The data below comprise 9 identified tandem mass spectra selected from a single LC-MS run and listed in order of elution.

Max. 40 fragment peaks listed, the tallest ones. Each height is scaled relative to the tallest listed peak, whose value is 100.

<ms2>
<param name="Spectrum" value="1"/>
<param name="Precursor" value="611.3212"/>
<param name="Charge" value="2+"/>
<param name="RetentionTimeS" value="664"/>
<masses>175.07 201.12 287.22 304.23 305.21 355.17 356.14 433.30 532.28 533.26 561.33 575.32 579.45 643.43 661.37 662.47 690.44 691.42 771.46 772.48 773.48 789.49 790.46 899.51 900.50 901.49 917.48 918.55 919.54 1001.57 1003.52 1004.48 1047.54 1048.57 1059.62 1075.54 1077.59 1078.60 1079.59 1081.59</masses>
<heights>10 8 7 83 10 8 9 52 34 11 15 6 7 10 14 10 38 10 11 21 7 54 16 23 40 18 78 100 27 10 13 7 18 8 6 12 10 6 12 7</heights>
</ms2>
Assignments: [(175.07, "y1 +R"), (304.23, "y2 +E"), (532.28, "y4 +VE"), (661.37, "y5 +E"), (561.33, "b2 +[+304.2054]-QQ"), (690.44, "b3 +E"), (918.55, "b5 +VE"), (1047.54, "b6 +E"), (287.22, "y2-NH3"), (643.43, "y5-H2O"), (772.48, "b4-NH3"), (900.50, "b5-H2O"), (433.30, "y3 or b1"), (771.46, "b4-H2O or y6-H2O"), (789.49, "y6 or b4"), (533.26, "y4+i"), (691.42, "b3+i"), (773.48, "b4-NH3+i"), (919.54, "b5+i"), (1048.57, "b6+i")]
Top candidate: [+304.2054]-QQEVEER
Est. probability: 0.98
Chemical formula: C43[13C]7H84N15[15N]O19; Cleavages seen: 4 of 6; Residues whose order the peaks leave open: Q1-Q2, V4-E5

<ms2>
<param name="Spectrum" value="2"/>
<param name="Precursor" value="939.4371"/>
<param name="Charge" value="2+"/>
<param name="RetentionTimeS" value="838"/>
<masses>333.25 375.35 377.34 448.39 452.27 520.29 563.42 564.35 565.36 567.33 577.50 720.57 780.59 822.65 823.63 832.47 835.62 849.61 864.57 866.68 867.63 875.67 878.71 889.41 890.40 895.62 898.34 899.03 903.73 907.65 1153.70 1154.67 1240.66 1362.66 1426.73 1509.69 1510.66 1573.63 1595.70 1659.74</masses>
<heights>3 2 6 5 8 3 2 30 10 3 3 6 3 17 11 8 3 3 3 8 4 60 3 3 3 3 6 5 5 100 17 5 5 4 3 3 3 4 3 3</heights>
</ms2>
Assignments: [(452.27, "y3 +NYR"), (1153.70, "y7"), (577.50, "y7^2"), (1240.66, "y8 +S"), (780.59, "y11^2 +TM[+15.9949]A"), (822.65, "b7"), (1426.73, "b10 +GK[+304.2054]D"), (823.63, "b7+i"), (1154.67, "y7+i")]
Top candidate: [+42.0106]-M[+15.9949]ETM[+15.9949]ASPGK[+304.2054]DNYR
Est. probability: 0.90
Chemical formula: C70[13C]7H124N21[15N]O28S2; Cleavages seen: 5 of 12; Residues whose order the peaks leave open: M1-E2, T3-A5, G8-D10, N11-R13

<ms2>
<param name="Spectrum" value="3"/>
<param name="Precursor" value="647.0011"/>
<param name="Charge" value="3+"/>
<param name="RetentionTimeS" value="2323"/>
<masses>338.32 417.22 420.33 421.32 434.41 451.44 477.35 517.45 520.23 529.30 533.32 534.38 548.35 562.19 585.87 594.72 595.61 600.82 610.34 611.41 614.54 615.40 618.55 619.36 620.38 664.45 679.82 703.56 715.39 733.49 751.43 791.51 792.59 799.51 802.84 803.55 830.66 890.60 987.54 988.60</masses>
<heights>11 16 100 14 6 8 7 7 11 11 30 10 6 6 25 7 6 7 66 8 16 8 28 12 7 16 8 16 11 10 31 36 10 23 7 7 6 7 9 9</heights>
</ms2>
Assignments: [(664.45, "y6"), (751.43, "y7 +S"), (477.35, "b2 +[+304.2054]-AT"), (703.56, "b4 +PE"), (733.49, "y7-H2O"), (529.30, "b8-H2O^2"), (585.87, "b9-H2O^2"), (830.66, "b14-H2O^2")]
Top candidate: [+304.2054]-ATPEPSSTLSSDTVSR
Est. probability: 0.90
Chemical formula: C73[13C]7H135N22[15N]O32; Cleavages seen: 4 of 15; Residues whose order the peaks leave open: A1-T2, P3-E4, P5-L9, S11-R16

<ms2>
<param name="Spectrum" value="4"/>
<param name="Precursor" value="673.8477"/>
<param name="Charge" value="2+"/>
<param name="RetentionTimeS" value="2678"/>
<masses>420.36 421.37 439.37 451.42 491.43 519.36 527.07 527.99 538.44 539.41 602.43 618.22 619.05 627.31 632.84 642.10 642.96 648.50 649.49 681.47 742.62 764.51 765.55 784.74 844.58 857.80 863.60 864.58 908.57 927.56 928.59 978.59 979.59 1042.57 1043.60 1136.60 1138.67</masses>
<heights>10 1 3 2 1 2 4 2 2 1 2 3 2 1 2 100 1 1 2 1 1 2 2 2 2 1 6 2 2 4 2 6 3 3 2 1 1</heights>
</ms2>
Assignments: [(439.37, "y3 +TYR"), (927.56, "y7"), (420.36, "b1 +[+304.2054]-D"), (519.36, "b2 +V"), (908.57, "b5 +M[+15.9949]LE"), (649.49, "b3-NH3"), (928.59, "y7+i")]
Top candidate: [+304.2054]-DVM[+15.9949]LETYR
Est. probability: 0.90
Chemical formula: C51[13C]7H95N14[15N]O19S; Cleavages seen: 3 of 7; Residues whose order the peaks leave open: M3-E5, T6-R8

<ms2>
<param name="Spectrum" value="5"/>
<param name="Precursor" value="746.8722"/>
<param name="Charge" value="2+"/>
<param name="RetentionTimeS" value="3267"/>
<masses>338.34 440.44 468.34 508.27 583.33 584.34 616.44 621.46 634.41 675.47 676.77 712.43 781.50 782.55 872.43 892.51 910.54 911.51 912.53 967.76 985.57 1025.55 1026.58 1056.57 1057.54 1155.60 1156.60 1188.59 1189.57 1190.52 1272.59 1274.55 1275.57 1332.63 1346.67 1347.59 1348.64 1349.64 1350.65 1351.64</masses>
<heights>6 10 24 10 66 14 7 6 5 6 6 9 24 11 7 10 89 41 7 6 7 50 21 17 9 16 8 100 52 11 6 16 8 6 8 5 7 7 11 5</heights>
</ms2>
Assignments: [(338.34, "y2 +YR"), (508.27, "y4 +AV"), (621.46, "y5 +L"), (781.50, "y6 +C[+57.0215]"), (910.54, "y7 +E"), (1025.55, "y8 +D"), (468.34, "b1 +[+304.2054]-Y"), (583.33, "b2 +D"), (712.43, "b3 +E"), (872.43, "b4 +C[+57.0215]"), (985.57, "b5 +L"), (1056.57, "b6 +A"), (1155.60, "b7 +V"), (892.51, "y7-H2O"), (440.44, "a1"), (584.34, "b2+i"), (782.55, "y6+i"), (911.51, "y7+i"), (1026.58, "y8+i"), (1057.54, "b6+i"), (1156.60, "b7+i")]
Top candidate: [+304.2054]-YDEC[+57.0215]LAVYR
Est. probability: 0.99
Chemical formula: C59[13C]7H101N16[15N]O20S; Cleavages seen: 7 of 8; Residues whose order the peaks leave open: Y8-R9

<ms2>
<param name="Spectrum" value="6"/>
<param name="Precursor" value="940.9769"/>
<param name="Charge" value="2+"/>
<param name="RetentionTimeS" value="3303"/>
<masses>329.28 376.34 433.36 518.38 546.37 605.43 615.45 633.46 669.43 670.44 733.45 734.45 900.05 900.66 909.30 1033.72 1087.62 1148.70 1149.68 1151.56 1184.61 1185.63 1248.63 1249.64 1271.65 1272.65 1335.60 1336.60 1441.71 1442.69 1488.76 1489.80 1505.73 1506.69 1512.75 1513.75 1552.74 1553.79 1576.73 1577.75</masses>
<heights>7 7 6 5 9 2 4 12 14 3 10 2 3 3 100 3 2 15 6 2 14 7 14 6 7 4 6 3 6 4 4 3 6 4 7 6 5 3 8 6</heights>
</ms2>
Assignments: [(329.28, "y3 +PGR"), (733.45, "y7"), (1151.56, "y11"), (1248.63, "y12 +P"), (1335.60, "y13 +S"), (1505.73, "y15 +GL"), (376.34, "b1 +[+304.2054]-A"), (433.36, "b2 +G"), (546.37, "b3 +L"), (633.46, "b4 +S"), (1033.72, "b8"), (1148.70, "b9 +D"), (1552.74, "b13"), (1488.76, "y15-NH3"), (615.45, "b4-H2O"), (518.38, "a3"), (605.43, "a4"), (734.45, "y7+i"), (1149.68, "b9+i"), (1249.64, "y12+i"), (1336.60, "y13+i"), (1489.80, "y15-NH3+i"), (1506.69, "y15+i"), (1553.79, "b13+i")]
Top candidate: [+304.2054]-AGLSPGFVDM[+15.9949]GAEPGR
Est. probability: 0.99
Chemical formula: C74[13C]7H129N22[15N]O26S; Cleavages seen: 8 of 15; Residues whose order the peaks leave open: G6-V8, M10-E13, P14-R16

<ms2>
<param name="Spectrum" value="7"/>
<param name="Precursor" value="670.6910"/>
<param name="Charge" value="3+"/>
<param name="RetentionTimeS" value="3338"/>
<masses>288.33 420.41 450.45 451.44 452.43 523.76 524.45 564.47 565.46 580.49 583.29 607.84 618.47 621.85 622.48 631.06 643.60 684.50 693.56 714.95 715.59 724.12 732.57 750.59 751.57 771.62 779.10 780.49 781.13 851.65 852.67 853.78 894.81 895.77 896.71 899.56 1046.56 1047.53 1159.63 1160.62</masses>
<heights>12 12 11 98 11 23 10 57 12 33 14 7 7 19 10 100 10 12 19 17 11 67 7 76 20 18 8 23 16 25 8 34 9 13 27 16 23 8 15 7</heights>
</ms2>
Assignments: [(451.44, "y1 +K[+304.2054]"), (564.47, "y2 +L"), (693.56, "y3 +E"), (750.59, "y4 +G"), (851.65, "y5 +T"), (420.41, "b1 +[+304.2054]-D"), (684.50, "b3 +YT"), (899.56, "b6 +SGA"), (450.45, "b6^2"), (1046.56, "b7 +M[+15.9949]"), (523.76, "b7^2"), (1159.63, "b8 +L"), (580.49, "b8^2"), (631.06, "b9^2 +T"), (724.12, "b11^2 +GE"), (780.49, "b12^2 +L"), (732.57, "y4-H2O"), (621.85, "b9-H2O^2"), (771.62, "b12-H2O^2 or b4"), (452.43, "y1+i"), (565.46, "y2+i"), (751.57, "y4+i"), (852.67, "y5+i"), (1047.53, "b7+i"), (1160.62, "b8+i")]
Top candidate: [+304.2054]-DYTSGAM[+15.9949]LTGELK[+304.2054]
Est. probability: 0.99
Chemical formula: C73[13C]14H144N20[15N]2O29S; Cleavages seen: 9 of 12; Residues whose order the peaks leave open: Y2-T3, S4-A6

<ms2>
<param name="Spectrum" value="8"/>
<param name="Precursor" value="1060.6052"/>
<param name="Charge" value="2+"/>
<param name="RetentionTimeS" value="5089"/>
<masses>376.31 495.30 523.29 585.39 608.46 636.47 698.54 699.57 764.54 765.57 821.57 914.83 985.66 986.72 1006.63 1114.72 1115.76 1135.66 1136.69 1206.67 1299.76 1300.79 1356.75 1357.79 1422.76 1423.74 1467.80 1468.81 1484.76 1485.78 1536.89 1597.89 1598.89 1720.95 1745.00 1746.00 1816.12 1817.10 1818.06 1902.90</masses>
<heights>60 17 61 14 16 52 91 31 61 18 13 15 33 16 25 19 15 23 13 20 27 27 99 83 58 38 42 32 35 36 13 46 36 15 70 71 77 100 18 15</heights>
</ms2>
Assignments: [(585.39, "y5"), (698.54, "y6 +I"), (985.66, "y9 +ATD"), (1114.72, "y10 +E"), (1299.76, "y12 +GQ"), (1356.75, "y13 +G"), (1484.76, "y14 +Q"), (1597.89, "y15 +L"), (1745.00, "y16 +F"), (376.31, "b1 +[+304.2054]-A"), (523.29, "b2 +F"), (636.47, "b3 +L"), (764.54, "b4 +Q"), (821.57, "b5 +G"), (1006.63, "b7 +GQ"), (1135.66, "b8 +E"), (1206.67, "b9 +A"), (1422.76, "b11 +TD"), (1467.80, "y14-NH3"), (495.30, "a2"), (608.46, "a3"), (699.57, "y6+i"), (765.57, "b4+i"), (986.72, "y9+i"), (1115.76, "y10+i"), (1136.69, "b8+i"), (1300.79, "y12+i"), (1357.79, "y13+i"), (1423.74, "b11+i"), (1468.81, "y14-NH3+i"), (1485.78, "y14+i"), (1598.89, "y15+i"), (1746.00, "y16+i")]
Top candidate: [+304.2054]-AFLQGGQEATDIALLLR
Est. probability: 0.99
Chemical formula: C88[13C]7H158N25[15N]O28; Cleavages seen: 10 of 16; Residues whose order the peaks leave open: G6-Q7, T10-D11, A13-R17

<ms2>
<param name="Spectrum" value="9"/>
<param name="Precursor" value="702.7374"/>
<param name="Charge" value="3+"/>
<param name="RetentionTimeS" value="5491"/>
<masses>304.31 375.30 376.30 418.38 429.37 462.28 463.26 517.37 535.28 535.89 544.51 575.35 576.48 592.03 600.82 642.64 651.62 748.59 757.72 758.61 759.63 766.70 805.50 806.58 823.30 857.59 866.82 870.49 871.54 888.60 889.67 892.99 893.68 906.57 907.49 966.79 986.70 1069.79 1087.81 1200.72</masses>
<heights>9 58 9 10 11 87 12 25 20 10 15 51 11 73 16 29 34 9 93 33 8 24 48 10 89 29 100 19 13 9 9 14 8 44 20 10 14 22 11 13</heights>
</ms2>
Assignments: [(304.31, "y2 +ER"), (375.30, "y3 +A"), (462.28, "y4 +S"), (575.35, "y5 +L"), (805.50, "y7 +TE"), (906.57, "y8 +T"), (418.38, "b1 +[+304.2054]-L"), (517.37, "b2 +V"), (857.59, "b5 +LQV"), (429.37, "b5^2"), (986.70, "b6 +E"), (1087.81, "b7 +T"), (544.51, "b7^2"), (1200.72, "b8 +L"), (600.82, "b8^2"), (651.62, "b9^2 +T"), (766.70, "b11^2 +TE"), (823.30, "b12^2 +L"), (866.82, "b13^2 +S"), (966.79, "b15^2 +AE"), (1069.79, "b7-H2O"), (592.03, "b8-H2O^2"), (642.64, "b9-H2O^2"), (757.72, "b11-H2O^2"), (376.30, "y3+i"), (463.26, "y4+i"), (576.48, "y5+i"), (806.58, "y7+i"), (907.49, "y8+i")]
Top candidate: [+304.2054]-LVLQVETLTTELSAER
Est. probability: 0.99
Chemical formula: C85[13C]7H160N23[15N]O31; Cleavages seen: 12 of 15; Residues whose order the peaks leave open: L3-V5, T10-E11

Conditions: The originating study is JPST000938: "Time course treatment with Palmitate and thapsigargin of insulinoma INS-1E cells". Source species: Rattus rattus. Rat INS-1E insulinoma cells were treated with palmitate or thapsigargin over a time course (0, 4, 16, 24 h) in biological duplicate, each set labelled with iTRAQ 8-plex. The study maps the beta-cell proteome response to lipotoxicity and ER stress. Sample details: material: INS-1E insulinoma cells; strain: INS-1E. The protease here was trypsin. Fragmentation was carried out by CID, with LTQ Orbitrap Velos as the instrument. Fragments were measured at unit resolution, so match them within 0.5 m/z.